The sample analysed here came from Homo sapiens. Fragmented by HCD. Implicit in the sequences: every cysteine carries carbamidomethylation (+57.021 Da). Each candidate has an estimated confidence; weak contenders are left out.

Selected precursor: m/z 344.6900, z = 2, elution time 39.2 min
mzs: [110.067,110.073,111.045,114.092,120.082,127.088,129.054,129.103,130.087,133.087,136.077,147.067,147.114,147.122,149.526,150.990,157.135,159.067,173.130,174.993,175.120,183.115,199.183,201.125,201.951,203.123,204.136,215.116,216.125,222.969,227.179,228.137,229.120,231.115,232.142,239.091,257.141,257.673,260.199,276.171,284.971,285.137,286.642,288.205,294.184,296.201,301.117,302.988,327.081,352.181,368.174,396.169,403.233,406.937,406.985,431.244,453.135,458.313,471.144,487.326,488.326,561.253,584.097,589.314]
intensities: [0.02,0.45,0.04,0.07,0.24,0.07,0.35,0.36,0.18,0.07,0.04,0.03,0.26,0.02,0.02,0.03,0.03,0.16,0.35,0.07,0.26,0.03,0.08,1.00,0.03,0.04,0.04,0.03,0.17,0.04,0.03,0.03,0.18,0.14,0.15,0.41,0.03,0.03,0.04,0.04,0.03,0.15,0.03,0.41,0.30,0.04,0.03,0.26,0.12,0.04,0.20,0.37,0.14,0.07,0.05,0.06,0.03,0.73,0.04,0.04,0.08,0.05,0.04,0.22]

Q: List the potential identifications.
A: VTGHFK
Confidence in the match: 90%

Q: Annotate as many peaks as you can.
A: b2 (201.125), Imm-H (110.073), y1-H2O (129.103), a2 (173.130), y2 (294.184), y1 (147.114), Imm-F (120.082), y5 (589.314), y1-NH3 (130.087), y3 (431.244), y2-H2O (276.171), b2-H2O (183.115)

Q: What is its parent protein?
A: TBC domain-containing protein kinase-like protein (TBCK, Q8TEA7), residues 776 to 781.